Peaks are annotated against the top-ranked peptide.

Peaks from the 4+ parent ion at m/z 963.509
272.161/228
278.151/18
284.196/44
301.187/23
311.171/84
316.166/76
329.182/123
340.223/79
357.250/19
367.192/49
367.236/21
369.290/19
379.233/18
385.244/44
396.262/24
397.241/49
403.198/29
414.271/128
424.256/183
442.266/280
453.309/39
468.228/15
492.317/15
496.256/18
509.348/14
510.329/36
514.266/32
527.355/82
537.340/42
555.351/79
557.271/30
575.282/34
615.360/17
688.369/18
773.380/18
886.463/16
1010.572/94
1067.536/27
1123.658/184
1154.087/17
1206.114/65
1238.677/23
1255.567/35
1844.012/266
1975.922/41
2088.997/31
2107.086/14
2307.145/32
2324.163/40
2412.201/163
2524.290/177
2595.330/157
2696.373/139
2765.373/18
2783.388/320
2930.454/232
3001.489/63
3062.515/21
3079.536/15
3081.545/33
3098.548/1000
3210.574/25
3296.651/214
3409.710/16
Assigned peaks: 615.360 y5; 1010.572 y9; 1123.658 y10; 1238.677 y11; 1844.012 y16; 2324.163 y19; 1206.114 y20++; 2524.290 y21; 2595.330 y22; 2696.373 y23; 2783.388 y24; 2930.454 y25; 3001.489 y26; 3098.548 y27; 3296.651 y29; 3409.710 y30; 272.161 b3; 385.244 b4; 442.266 b5; 555.351 b6; 2307.145 y19-NH3; 1154.087 y19-NH3++; 2765.373 y24-H2O; 3081.545 y27-NH3; 367.236 b4-H2O; 424.256 b5-H2O; 537.340 b6-H2O; 357.250 a4; 414.271 a5; 527.355 a6; 284.196 LLG internal; 316.166 PAF internal; 403.198 PAFS internal; 514.266 PTPAF internal; 575.282 PAFSTA internal
Sequence: SALLGIPTPAFSTALSW(+31.99)FDGYRTKDLPANLLQAQR
Conf.: fairly high, 85%
Other contenders: -
Bonds covered: 18 of 34
Order taken from the database: S1-L3, P7-T8, W17-D19, G20-K24, P27-L30, L31-R35

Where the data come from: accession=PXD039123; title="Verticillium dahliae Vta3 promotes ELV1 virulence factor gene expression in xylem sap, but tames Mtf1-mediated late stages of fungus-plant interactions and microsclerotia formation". Origin (species): Verticillium dahliae JR2. Mycelium grown 5 days in potato dextrose medium; protein extraction, GFP-Trap agarose pull-down, chloroform-methanol extraction, trypsin digest with RapiGest, StageTip cleanup; nanoLC-MS/MS on Q Exactive HF (HCD), MaxQuant/Perseus label-free analysis. Sample conditions: strain: JR2; material: mycelium; medium: potato dextrose medium; time: 5 days growth; extract: GFP-Trap pull-down eluate. The digest was prepared with trypsin. The spectra were recorded on Q Exactive HF. Processing: isotope clusters collapsed and converted to charge 1; other peaks left as measured.